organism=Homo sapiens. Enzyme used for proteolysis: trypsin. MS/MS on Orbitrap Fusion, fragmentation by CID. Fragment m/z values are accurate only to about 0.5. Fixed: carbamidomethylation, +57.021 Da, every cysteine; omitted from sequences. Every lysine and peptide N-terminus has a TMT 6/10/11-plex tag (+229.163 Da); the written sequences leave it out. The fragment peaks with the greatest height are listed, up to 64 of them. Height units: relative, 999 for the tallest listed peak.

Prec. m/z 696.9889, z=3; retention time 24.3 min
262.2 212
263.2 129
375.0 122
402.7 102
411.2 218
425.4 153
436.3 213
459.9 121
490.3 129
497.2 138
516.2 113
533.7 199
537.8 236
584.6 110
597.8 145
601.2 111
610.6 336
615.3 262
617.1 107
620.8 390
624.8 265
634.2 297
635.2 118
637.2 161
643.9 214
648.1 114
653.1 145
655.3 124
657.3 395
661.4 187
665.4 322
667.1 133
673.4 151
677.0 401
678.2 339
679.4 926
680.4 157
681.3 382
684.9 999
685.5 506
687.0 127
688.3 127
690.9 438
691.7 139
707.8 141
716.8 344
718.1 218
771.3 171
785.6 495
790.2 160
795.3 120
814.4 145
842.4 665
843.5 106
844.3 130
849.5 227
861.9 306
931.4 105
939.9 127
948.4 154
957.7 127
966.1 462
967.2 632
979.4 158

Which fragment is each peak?
657.3 y7
842.4 y9 +GQ
979.4 y10 +H
490.3 y10 2+
533.7 y11 2+ +S
620.8 y13 2+ +SS
718.1 y15 2+ +GH
790.2 y17 2+ +GS
861.9 y19 2+ +GS
655.3 b5
849.5 b7 +GH
425.4 b7 2+
653.1 b12 2+
716.8 b13 2+ +Q
785.6 b14 2+ or y8
843.5 y9 M+1

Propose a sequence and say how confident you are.
  HGSGSGHSSSHGQHGSGSGR (confidence 99%)

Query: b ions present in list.
b5, b7, b12 and b13.

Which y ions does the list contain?
y7, y9, y10, y11, y13, y15, y17 and y19.

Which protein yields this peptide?
Hornerin (HRNR, Q86YZ3), residues 2188 to 2207.